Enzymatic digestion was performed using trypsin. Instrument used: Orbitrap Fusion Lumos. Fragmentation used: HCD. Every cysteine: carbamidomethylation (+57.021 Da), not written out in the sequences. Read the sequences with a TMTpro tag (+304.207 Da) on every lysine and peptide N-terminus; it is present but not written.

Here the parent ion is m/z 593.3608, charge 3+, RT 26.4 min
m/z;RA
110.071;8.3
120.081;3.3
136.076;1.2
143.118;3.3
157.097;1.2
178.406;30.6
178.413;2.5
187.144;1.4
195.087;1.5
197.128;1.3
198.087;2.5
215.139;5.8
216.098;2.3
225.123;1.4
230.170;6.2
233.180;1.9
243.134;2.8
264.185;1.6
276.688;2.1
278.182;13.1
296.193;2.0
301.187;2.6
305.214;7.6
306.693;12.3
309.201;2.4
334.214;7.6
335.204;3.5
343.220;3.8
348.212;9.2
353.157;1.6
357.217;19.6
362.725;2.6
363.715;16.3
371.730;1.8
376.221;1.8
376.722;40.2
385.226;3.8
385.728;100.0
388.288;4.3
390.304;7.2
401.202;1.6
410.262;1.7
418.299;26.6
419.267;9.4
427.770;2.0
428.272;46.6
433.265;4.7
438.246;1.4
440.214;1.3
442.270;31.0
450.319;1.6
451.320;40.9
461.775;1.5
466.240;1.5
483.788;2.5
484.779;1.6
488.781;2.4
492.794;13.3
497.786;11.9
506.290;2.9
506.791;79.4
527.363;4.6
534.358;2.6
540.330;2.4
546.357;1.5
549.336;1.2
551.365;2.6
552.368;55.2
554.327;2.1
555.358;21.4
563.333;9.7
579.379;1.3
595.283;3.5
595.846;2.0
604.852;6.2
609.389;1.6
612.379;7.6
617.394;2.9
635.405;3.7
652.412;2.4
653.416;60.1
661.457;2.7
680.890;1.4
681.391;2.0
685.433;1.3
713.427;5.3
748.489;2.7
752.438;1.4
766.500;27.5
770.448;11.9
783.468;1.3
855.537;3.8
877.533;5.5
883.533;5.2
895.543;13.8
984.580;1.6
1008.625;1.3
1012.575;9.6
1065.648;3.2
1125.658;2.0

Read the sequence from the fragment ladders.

At charge 3+, a precursor m/z of 593.3608 gives a neutral mass of 1777.061 Da.

The y series goes from the C-terminus, and its starting value is water plus a proton (19.018):
y1 451.320: +432.302 = K(+304.21)
y2 552.368: +101.048 = T
y3 653.416: +101.048 = T
y4 766.500: +113.084 = L/I
y5 895.543: +129.043 = E
y6 1008.625: +113.082 = L/I
y7 1065.648: +57.023 = G
Beyond the last y ion, up to the whole peptide (MH+): 712.42 = unidentified residues

b series read N-terminus first; origin at a proton (1.007):
b1 418.299: +417.292 = L/I with the terminal +304.21
b2 555.358: +137.059 = H
b3 612.379: +57.021 = G
b4 713.427: +101.048 = T
b5 770.448: +57.021 = G
b6 883.533: +113.085 = L/I
b7 1012.575: +129.042 = E
b8 1125.658: +113.083 = L/I
Delta mass, final b ion to full peptide (MH+ minus water): 634.40 = unidentified residues

For the matched peptide, IHGTGLELTTK, the calculated mass is 1777.059 Da. The steps do not tell L from I, so the letters chosen there are not shown by the ladders.

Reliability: 99%
Ions assigned:
110.071 → Imm-H
187.144 → LT-CO internal
195.087 → HG internal
197.128 → LT-H2O internal
198.087 → GTG-H2O internal
215.139 → LT internal
216.098 → GTG internal
225.123 → LE-H2O internal
243.134 → LE internal
276.688 → y2(2+)
278.182 → b2(2+)
305.214 → tag ion
306.693 → b3(2+)
348.212 → b4-H2O(2+)
353.157 → HGTG internal
357.217 → b4(2+)
376.722 → b5-H2O(2+)
385.728 → b5(2+)
390.304 → a1
401.202 → TGLE internal
418.299 → b1
433.265 → b6-H2O(2+)
442.270 → b6(2+)
451.320 → y1
497.786 → b7-H2O(2+)
506.791 → b7(2+)
527.363 → a2
534.358 → y2-H2O
552.368 → y2
554.327 → b8-H2O(2+)
555.358 → b2
563.333 → b8(2+)
604.852 → b9-H2O(2+)
612.379 → b3
635.405 → y3-H2O
653.416 → y3
680.890 → y10(2+)
681.391 → y10(2+) iso1
685.433 → a4
713.427 → b4
748.489 → y4-H2O
752.438 → b5-H2O
766.500 → y4
770.448 → b5
855.537 → a6
877.533 → y5-H2O
883.533 → b6
895.543 → y5
984.580 → a7
1008.625 → y6
1012.575 → b7
1065.648 → y7
1125.658 → b8